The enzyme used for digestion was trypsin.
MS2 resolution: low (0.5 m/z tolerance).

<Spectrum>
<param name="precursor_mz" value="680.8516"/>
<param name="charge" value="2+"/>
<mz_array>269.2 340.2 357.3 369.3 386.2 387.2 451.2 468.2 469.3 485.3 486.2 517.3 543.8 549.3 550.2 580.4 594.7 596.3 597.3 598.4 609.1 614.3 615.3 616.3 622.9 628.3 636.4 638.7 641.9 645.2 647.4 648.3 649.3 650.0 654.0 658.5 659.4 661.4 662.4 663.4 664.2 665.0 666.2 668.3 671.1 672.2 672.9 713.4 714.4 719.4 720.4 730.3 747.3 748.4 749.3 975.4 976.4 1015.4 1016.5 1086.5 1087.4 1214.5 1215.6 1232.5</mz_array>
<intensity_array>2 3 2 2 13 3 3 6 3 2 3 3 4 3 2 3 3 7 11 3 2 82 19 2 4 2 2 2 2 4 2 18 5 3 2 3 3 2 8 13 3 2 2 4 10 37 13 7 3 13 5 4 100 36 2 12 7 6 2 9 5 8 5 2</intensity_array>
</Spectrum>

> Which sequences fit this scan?
  RNDYVVPGNAQK - confident, 99%

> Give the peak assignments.
517.3 y5 | 614.3 y6 | 713.4 y7 | 357.3 y7++ | 975.4 y9 | 386.2 b3 | 549.3 b4 | 648.3 b5 | 747.3 b6 | 1015.4 b9 | 1086.5 b10 | 1214.5 b11 | 596.3 y6-H2O | 597.3 y6-NH3 | 730.3 b6-NH3 | 719.4 a6 | 672.2 p-H2O++ | 387.2 b3 isotope | 598.4 y6-NH3 isotope | 615.3 y6 isotope | 649.3 b5 isotope | 714.4 y7 isotope | 748.4 b6 isotope | 976.4 y9 isotope | 1016.5 b9 isotope | 1087.4 b10 isotope | 1215.6 b11 isotope

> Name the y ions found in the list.
y5, y6, y7 and y9.